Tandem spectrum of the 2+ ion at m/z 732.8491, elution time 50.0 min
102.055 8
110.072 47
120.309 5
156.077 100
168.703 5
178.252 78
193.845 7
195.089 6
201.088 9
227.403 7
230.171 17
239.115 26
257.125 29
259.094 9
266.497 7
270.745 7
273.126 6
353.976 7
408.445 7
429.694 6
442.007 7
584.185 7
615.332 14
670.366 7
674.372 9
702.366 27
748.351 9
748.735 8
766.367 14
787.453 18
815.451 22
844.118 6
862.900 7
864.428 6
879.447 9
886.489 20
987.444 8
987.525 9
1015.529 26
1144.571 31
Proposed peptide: [+229.1629]-M[+15.9949]TNSSIAEETH (very high, 99%)
Mods: a TMT 6/10/11-plex tag on the N-terminus and oxidation on M1
Chemical formula: C56[13C]4H98N15[15N]O24S
Theoretical neutral mass: 1463.6765 Da
Error: +4.9 ppm
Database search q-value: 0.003
Protein match: ATP synthase gamma chain (atpG, B8FZ35)
Position in protein: 98-108
Organism: Desulfitobacterium hafniense
Precursor neutral mass: 1463.684 Da
Peptide ends: one end was not made by the enzyme
Residues the ladder does not order: M1-T2, N3-S5, A7-E9
Peaks accounted for:
156.077 → y1
257.125 → y2
987.444 → y9
766.367 → b5
879.447 → b6
239.115 → y2-H2O
615.332 → b4-CH4SO
702.366 → b5-CH4SO
748.351 → b5-H2O
815.451 → b6-CH4SO
886.489 → b7-CH4SO
1015.529 → b8-CH4SO
1144.571 → b9-CH4SO
102.055 → E immonium
110.072 → H immonium
230.171 → cleaved tag

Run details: Organism of origin: Desulfitobacterium hafniense DCB-2. The sample: strain: DCB-2; material: cells; extract: OFF-Gel peptide fraction; fraction: 02. The peptides come from proteins digested with trypsin. Fragmentation: HCD; instrument: Orbitrap Fusion Lumos.